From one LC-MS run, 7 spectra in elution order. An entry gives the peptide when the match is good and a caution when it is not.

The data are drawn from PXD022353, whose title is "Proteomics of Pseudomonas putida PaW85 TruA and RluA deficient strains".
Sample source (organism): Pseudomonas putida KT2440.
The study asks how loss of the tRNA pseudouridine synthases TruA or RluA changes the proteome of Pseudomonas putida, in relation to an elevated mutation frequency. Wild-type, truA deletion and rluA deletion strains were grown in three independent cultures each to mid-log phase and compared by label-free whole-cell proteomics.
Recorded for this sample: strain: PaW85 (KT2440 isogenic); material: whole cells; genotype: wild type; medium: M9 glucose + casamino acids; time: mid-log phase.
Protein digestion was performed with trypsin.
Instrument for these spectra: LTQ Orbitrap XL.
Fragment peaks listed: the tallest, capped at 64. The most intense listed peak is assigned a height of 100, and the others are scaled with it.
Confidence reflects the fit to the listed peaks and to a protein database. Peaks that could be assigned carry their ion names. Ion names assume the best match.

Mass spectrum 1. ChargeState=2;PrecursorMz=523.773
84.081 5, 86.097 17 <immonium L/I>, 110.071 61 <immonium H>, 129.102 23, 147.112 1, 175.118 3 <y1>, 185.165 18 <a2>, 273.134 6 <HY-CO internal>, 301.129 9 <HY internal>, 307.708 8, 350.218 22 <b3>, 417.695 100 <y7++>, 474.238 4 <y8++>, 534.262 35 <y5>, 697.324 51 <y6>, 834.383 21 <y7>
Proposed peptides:
1. VIHYGTSNR: 99%
Theoretical neutral mass: 1045.5305 Da
Share of listed intensity explained: 90%
Cleavages seen: 5 of 8
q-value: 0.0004
Species: Pseudomonas putida

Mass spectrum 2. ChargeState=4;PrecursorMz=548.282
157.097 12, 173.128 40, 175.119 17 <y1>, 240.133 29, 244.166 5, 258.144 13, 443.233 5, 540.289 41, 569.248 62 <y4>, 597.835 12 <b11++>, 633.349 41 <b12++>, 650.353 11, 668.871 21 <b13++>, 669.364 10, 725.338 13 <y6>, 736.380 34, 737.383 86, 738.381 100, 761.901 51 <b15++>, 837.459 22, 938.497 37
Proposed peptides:
1. RLPLGGSRDEIAAEGVAC[Carbamidomethyl]YR: 45%
2. RLPIGGSRDEIAAEGVAC[Carbamidomethyl]YR: 45%
Mass alone cannot separate the I and L versions.

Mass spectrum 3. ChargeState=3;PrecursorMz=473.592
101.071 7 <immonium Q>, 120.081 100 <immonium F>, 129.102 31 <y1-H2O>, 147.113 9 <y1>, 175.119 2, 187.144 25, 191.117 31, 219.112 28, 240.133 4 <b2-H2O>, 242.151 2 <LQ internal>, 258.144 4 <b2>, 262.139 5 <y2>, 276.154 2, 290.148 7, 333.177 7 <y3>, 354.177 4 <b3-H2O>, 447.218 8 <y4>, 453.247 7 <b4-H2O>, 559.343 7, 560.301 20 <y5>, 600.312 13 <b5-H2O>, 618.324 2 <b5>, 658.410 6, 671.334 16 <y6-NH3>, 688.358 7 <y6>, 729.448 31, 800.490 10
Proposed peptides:
1. EKNVFLQLNADK: 99%
Theoretical neutral mass: 1417.7565 Da
Share of listed intensity explained: 62%
Cleavages seen: 8 of 11
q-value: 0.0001
Species: Pseudomonas putida

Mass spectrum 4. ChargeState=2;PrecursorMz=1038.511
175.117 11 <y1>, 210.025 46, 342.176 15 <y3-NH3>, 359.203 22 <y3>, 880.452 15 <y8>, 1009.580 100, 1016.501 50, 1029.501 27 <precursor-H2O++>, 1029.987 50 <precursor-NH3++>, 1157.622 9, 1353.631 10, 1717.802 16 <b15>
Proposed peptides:
1. TYRNYANLAESYSAIPSR: 60%
2. another sequence or form: 40%

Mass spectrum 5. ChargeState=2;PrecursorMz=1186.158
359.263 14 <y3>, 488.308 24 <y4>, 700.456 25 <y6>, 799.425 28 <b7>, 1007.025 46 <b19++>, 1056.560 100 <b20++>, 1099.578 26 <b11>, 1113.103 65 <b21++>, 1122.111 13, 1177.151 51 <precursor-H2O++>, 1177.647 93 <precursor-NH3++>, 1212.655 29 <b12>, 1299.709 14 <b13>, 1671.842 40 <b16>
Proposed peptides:
1. IGRTEIEGSGVLSKEDIVEVLK: 90%
Theoretical neutral mass: 2370.3006 Da
Share of listed intensity explained: 98%
Cleavages seen: 9 of 21
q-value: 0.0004
Species: Pseudomonas putida

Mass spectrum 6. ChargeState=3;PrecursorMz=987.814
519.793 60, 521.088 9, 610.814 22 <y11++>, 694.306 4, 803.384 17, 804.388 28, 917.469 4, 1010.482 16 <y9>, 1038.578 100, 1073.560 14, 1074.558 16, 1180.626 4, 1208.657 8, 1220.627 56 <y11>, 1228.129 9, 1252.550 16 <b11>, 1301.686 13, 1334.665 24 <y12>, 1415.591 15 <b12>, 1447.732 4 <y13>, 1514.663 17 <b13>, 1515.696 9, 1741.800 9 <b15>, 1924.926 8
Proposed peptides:
1. MFTAMRDNVEGYVINPLTNNNFATTK: 60%
2. another sequence or form: 40%

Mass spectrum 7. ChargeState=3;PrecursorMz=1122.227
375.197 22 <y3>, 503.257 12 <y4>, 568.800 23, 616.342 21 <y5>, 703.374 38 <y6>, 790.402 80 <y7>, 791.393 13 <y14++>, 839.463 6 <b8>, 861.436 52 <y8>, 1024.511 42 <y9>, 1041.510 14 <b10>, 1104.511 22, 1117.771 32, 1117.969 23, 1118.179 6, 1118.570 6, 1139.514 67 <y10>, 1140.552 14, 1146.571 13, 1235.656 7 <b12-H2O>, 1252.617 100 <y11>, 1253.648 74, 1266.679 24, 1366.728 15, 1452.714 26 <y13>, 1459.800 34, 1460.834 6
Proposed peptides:
1. QLLQADAVDSIVLSTNDESILDYASSLQNNK: 90%
Theoretical neutral mass: 3363.6682 Da
Share of listed intensity explained: 63%
Cleavages seen: 13 of 30
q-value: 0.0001
Species: Pseudomonas putida